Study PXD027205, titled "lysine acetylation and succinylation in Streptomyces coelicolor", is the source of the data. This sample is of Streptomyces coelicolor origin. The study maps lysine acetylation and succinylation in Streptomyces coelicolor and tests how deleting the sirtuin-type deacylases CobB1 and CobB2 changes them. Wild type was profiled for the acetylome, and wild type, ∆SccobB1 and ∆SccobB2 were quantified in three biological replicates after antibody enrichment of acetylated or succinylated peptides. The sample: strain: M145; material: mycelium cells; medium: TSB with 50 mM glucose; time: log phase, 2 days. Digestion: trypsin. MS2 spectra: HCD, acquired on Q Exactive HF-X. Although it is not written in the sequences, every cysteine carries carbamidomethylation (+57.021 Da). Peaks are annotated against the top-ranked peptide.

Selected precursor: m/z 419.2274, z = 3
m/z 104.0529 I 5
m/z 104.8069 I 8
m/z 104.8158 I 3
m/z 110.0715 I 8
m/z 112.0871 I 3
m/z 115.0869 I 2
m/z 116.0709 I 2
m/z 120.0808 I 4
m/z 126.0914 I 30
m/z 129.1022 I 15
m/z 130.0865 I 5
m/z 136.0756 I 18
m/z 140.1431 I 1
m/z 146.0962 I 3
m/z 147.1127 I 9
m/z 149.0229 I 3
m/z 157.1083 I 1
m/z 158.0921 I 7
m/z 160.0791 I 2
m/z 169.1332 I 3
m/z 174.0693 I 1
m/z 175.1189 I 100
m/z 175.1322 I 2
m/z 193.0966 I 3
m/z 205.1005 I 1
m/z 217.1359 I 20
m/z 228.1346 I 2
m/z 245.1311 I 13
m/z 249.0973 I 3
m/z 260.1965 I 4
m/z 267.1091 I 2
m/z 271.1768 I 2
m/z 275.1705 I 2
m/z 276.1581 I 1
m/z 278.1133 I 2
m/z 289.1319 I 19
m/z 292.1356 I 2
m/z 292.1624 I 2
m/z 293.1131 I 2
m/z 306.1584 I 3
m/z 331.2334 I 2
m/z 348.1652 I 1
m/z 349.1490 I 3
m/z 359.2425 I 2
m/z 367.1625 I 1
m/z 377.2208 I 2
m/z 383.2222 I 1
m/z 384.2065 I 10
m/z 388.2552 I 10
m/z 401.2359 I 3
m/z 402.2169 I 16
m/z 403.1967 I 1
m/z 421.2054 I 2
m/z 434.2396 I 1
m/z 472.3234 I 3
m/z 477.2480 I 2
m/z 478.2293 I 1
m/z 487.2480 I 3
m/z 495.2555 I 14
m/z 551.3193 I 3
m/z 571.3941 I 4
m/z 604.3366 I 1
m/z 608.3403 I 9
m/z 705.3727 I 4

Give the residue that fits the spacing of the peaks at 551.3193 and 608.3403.
Measured gap 57.0210 versus residue mass 57.0215: a match to glycine (G).

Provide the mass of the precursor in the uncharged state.
1254.660 Da, which is the difference m/z − 1.00728 multiplied by 3.

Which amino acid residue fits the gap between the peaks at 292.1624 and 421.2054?
Peak-to-peak difference 129.0430; matches glutamate (E), residue mass 129.0426.

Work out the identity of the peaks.
126.0914 is imm K(ac)-NH3; 129.1022 is y1-H2O+; 130.0865 is y1-NH3+; 136.0756 is imm Y; 147.1127 is y1+; 260.1965 is y2+; 292.1624 is b2+; 331.2334 is y3+; 388.2552 is y4+; 403.1967 is b3-H2O+; 421.2054 is b3+; 478.2293 is b4+; 551.3193 is y5+; 608.3403 is y6+

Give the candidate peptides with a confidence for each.
KYEGK[Acetyl]GYGALK - firm, 99%

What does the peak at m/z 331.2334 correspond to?
The ion at m/z 331.2334 is y3+, corresponding to the last 3 residues (ALK), charge 1+.

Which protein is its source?
Tryptophan--tRNA ligase 2 (trpS2, Q9KZA7), residues 268 to 278.